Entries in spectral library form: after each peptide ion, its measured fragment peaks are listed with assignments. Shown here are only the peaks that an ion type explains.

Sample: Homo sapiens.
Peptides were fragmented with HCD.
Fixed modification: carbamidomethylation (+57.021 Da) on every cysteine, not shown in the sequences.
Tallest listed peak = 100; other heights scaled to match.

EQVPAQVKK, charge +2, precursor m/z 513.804
mz: 129.103 | height: 16 | label: y1-H2O
mz: 130.087 | height: 4 | label: y1-NH3
mz: 141.103 | height: 3 | label: int(PA-CO)
mz: 147.114 | height: 8 | label: y1
mz: 169.098 | height: 3 | label: int(PA)
mz: 228.172 | height: 3 | label: int(VK)
mz: 240.099 | height: 80 | label: b2-H2O
mz: 241.082 | height: 4 | label: b2-NH3
mz: 258.111 | height: 24 | label: b2
mz: 275.210 | height: 4 | label: y2
mz: 297.158 | height: 46 | label: int(PAQ)
mz: 335.718 | height: 2 | label: y6^2
mz: 339.168 | height: 12 | label: b3-H2O
mz: 374.280 | height: 9 | label: y3
mz: 396.227 | height: 34 | label: int(QVPA)
mz: 484.325 | height: 4 | label: y4-H2O
mz: 485.313 | height: 2 | label: y4-NH3
mz: 502.337 | height: 3 | label: y4
mz: 524.323 | height: 9 | label: int(PAQVK)
mz: 573.373 | height: 8 | label: y5
mz: 670.428 | height: 100 | label: y6
mz: 769.495 | height: 14 | label: y7
Confidence: 0.99

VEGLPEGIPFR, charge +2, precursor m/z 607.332
mz: 102.056 | height: 5 | label: imm. E
mz: 120.081 | height: 9 | label: imm. F
mz: 143.118 | height: 13 | label: int(GL-CO)
mz: 159.077 | height: 4 | label: int(EG-CO)
mz: 171.113 | height: 6 | label: int(GL)
mz: 175.119 | height: 8 | label: y1
mz: 187.071 | height: 6 | label: int(EG)
mz: 199.108 | height: 4 | label: int(PE-CO)
mz: 201.123 | height: 24 | label: a2
mz: 227.102 | height: 5 | label: int(PE)
mz: 229.118 | height: 37 | label: b2
mz: 245.129 | height: 2 | label: int(PF)
mz: 284.124 | height: 5 | label: int(PEG)
mz: 286.140 | height: 71 | label: b3
mz: 300.154 | height: 4 | label: int(EGL)
mz: 371.230 | height: 15 | label: a4
mz: 397.208 | height: 4 | label: int(EGLP)
mz: 399.221 | height: 3 | label: b4
mz: 402.212 | height: 11 | label: y3-NH3
mz: 408.224 | height: 13 | label: y7^2
mz: 419.240 | height: 18 | label: y3
mz: 589.345 | height: 19 | label: y5
mz: 718.390 | height: 7 | label: y6
mz: 797.431 | height: 3 | label: y7-H2O
mz: 815.441 | height: 100 | label: y7
mz: 985.546 | height: 20 | label: y9
mz: 1114.590 | height: 3 | label: y10
Confidence: 0.99

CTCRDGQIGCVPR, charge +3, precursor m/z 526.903
mz: 112.087 | height: 3 | label: imm. R-NH3
mz: 133.043 | height: 38 | label: a1
mz: 158.092 | height: 2 | label: y1-NH3
mz: 175.119 | height: 19 | label: y1
mz: 186.124 | height: 6 | label: y3^2
mz: 218.058 | height: 6 | label: int(GC)
mz: 234.090 | height: 15 | label: a2
mz: 255.144 | height: 25 | label: y2-NH3
mz: 262.085 | height: 11 | label: b2
mz: 272.171 | height: 26 | label: y2
mz: 371.240 | height: 12 | label: y3
mz: 430.659 | height: 3 | label: b7-H2O^2
mz: 439.664 | height: 8 | label: b7^2
mz: 531.270 | height: 22 | label: y4
mz: 588.290 | height: 100 | label: y5
mz: 650.796 | height: 9 | label: y11-NH3^2
mz: 651.293 | height: 12 | label: y11-NH3^2 M+1
mz: 659.310 | height: 24 | label: y11^2
mz: 701.380 | height: 26 | label: y6
mz: 709.832 | height: 17 | label: y12^2
mz: 733.239 | height: 3 | label: b6-NH3
mz: 750.266 | height: 12 | label: b6
mz: 850.332 | height: 9 | label: a7
mz: 861.296 | height: 6 | label: b7-NH3
mz: 878.320 | height: 37 | label: b7
Confidence: 0.99

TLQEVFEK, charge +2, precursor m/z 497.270
mz: 120.082 | height: 8 | label: imm. F
mz: 129.103 | height: 4 | label: y1-H2O
mz: 130.087 | height: 3 | label: y1-NH3
mz: 147.114 | height: 6 | label: y1
mz: 187.145 | height: 100 | label: a2
mz: 215.141 | height: 15 | label: b2
mz: 240.099 | height: 2 | label: int(QE-H2O)
mz: 242.151 | height: 2 | label: int(LQ)
mz: 247.147 | height: 1 | label: int(VF)
mz: 258.110 | height: 5 | label: int(QE)
mz: 258.147 | height: 5 | label: y2-H2O
mz: 276.157 | height: 6 | label: y2
mz: 277.120 | height: 4 | label: int(FE)
mz: 339.168 | height: 3 | label: int(QEV-H2O)
mz: 343.200 | height: 2 | label: b3
mz: 357.179 | height: 5 | label: int(QEV)
mz: 376.189 | height: 2 | label: int(EVF)
mz: 381.198 | height: 10 | label: y6-H2O^2
mz: 390.204 | height: 2 | label: y6^2
mz: 423.227 | height: 18 | label: y3
mz: 522.295 | height: 12 | label: y4
mz: 651.340 | height: 16 | label: y5
mz: 761.388 | height: 13 | label: y6-H2O
mz: 762.373 | height: 32 | label: y6-NH3
mz: 779.399 | height: 45 | label: y6
mz: 892.486 | height: 5 | label: y7
Confidence: 0.99